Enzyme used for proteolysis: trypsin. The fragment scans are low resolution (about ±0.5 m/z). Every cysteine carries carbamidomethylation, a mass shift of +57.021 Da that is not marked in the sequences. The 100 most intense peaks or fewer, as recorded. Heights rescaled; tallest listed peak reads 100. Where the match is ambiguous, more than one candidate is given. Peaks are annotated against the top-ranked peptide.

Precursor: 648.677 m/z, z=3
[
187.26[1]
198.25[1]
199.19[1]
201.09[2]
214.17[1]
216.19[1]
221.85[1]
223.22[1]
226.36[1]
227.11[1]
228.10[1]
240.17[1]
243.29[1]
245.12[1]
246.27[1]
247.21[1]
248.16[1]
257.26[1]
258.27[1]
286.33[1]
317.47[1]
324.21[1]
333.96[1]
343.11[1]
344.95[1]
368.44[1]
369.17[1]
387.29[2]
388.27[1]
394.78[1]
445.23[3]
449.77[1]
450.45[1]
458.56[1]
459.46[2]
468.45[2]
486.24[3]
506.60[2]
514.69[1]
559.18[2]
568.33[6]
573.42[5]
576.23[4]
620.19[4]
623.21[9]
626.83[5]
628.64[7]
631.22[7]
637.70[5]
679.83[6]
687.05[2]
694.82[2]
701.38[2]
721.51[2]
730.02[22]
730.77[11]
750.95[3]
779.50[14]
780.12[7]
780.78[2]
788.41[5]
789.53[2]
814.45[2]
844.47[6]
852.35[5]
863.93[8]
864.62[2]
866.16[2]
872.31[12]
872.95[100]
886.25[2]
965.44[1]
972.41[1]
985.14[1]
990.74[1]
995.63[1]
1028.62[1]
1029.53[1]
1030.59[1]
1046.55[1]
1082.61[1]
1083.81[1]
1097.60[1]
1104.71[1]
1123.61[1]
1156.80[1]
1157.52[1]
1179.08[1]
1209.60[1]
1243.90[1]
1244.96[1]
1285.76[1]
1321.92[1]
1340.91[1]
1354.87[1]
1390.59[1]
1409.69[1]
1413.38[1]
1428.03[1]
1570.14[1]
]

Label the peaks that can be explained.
{"445.23": "y(4)", "573.42": "y(5) +Q", "788.41": "y(7) +SQ", "623.21": "y(11)++", "679.83": "y(12)++ +L", "730.02": "y(13)++ +T", "779.50": "y(14)++ +V", "872.95": "y(16)++ +GE", "486.24": "b(5)", "863.93": "y(16)-NH3++ or y(16)-H2O++", "789.53": "y(7) isotope"}

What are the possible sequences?
SIGEVTLKAEQSQQQAAR
ID confidence: confident

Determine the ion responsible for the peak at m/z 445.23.
At m/z 445.23 the ion is y(4), which denotes the last 4 residues (QAAR), charge 1+.

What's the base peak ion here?
m/z 872.95 is identified as y(16)++, representing the last 16 residues (GEVTLKAEQSQQQAAR), charge 2+.

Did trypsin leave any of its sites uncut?
missed=1; after K8.